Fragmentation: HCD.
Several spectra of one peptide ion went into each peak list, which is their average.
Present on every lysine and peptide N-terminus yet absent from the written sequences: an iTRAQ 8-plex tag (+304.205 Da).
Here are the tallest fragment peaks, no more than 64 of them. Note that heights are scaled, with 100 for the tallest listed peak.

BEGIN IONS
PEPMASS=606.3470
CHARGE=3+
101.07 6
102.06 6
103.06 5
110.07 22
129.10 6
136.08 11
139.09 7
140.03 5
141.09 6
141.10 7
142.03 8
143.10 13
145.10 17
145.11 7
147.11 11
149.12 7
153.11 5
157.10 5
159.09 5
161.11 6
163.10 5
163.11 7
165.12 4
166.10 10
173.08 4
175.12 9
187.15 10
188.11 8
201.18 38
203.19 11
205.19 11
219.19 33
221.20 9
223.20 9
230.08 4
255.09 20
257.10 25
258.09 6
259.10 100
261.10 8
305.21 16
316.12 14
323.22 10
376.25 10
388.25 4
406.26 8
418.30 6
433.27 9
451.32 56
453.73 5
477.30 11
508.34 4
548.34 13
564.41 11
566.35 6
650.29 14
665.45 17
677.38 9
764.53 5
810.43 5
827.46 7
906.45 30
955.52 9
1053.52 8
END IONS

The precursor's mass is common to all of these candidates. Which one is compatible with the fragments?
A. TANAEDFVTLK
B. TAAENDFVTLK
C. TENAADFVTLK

Option B: TAAENDFVTLK.

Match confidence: 99%
Peak annotations: imm. E 102.06, cleaved tag 305.21, b1 406.26, y1 451.32, b2 477.30, b3 548.34, y2 564.41, y3 665.45, b4 677.38, y4 764.53, b6 906.45, b7 1053.52